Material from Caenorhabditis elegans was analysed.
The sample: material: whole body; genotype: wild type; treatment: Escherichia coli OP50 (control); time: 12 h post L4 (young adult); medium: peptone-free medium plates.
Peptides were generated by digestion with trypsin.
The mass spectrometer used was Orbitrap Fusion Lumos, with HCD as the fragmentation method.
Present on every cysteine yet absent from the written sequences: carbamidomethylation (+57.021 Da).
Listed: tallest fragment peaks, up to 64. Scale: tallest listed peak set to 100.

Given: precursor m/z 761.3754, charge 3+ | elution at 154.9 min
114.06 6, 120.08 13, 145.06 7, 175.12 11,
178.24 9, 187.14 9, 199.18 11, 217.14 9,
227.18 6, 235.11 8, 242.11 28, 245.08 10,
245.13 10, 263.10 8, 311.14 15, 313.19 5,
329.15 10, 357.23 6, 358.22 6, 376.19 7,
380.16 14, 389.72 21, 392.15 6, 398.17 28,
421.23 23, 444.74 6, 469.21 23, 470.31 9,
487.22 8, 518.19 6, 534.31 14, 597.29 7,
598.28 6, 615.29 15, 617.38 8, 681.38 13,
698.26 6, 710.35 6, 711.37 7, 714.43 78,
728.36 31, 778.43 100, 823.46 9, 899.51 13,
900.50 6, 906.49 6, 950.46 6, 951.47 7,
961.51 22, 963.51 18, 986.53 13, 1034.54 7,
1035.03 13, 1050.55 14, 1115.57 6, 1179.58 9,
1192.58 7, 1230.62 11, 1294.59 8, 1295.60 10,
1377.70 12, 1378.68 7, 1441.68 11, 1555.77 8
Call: (ac)-AQSSAQLLFDESGQPFIVM(ox)R
How sure: 99%
Competing matches: none
Mods: acetylation on the N-terminus and oxidation on M19
Elemental formula: C100H156N26O33S
Calculated monoisotopic mass: 2281.1049 Da
Order not fixed by the main ion series: S4-A5, Q6-L7, F9-D10, V18-M19
Peak assignments:
114.06  b1
120.08  imm(F)
145.06  SG internal
175.12  y1
199.18  LL-CO internal
217.14  PF-CO internal
227.18  LL internal
235.11  FD-CO internal
242.11  b2
245.08  DE internal
245.13  PF internal
263.10  FD internal
311.14  b3-H2O
313.19  AQL internal
329.15  b3
357.23  y3-CH4SO
376.19  LFD internal
389.72  y6(2+)
392.15  FDE internal
398.17  b4-H2O
421.23  y3
469.21  b5-H2O
470.31  y4-CH4SO
487.22  b5
534.31  y4
617.38  y5-CH4SO
681.38  y5
710.35  b7-H2O
714.43  y6-CH4SO
728.36  b7
778.43  y6
899.51  y8-CH4SO
906.49  y7
963.51  y8
1050.55  y9
1179.58  y10
1230.62  y11-CH4SO
1441.68  y12